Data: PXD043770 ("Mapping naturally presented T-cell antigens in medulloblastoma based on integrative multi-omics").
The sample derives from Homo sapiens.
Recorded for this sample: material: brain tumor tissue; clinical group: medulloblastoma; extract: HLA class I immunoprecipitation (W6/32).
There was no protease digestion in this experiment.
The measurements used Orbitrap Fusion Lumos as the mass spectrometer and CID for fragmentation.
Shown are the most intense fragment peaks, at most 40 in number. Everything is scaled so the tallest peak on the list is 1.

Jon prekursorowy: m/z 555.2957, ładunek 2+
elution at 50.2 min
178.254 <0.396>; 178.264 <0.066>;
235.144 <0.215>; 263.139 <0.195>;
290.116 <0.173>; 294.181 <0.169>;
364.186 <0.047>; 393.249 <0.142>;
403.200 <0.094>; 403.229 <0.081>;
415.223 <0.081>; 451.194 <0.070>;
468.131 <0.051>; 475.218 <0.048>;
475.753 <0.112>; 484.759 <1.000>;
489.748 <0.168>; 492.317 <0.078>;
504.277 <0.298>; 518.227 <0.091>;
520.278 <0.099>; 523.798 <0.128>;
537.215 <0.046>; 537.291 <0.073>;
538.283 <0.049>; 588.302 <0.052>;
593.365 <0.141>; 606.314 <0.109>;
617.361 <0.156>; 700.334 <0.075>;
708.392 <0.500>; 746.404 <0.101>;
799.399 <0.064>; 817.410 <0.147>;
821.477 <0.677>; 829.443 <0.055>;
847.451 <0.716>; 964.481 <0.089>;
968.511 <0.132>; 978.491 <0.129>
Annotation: y3 +DRI (403.229); y4 +T (504.277); y5 +L (617.361); y6 +E (746.404); y7 +T (847.451); b2 +YV (263.139); b3 +T (364.186); b5 +EL (606.314); b8 +TDR (978.491); b8 2+ (489.748); y7-H2O (829.443); y7-H2O 2+ (415.223); b4-H2O (475.218); b5-H2O (588.302); a2 (235.144)
Top hit: YVTELTDRI (99%)
Modifications: none
Molecular formula: C49H80N12O17
Calculated monoisotopic mass: 1108.5764 Da
Matched intensity: 34%
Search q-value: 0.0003
Protein: Guanylate-binding protein 2 (GBP2, P32456)
Observed mass: 1108.577 Da
Stretches of unproven order: Y1-V2, D7-R8
Looks chimeric with: AAM[Oxidation]LDTVVFK (2+, m/z 555.80): b3 (290.116); y2 (294.181); y3 (393.249); b4 (403.200); y4 (492.317); b5 (518.227); y5 (593.365); y6 (708.392); b8 (817.410); y7 (821.477); b9 (964.481); y8 (968.511)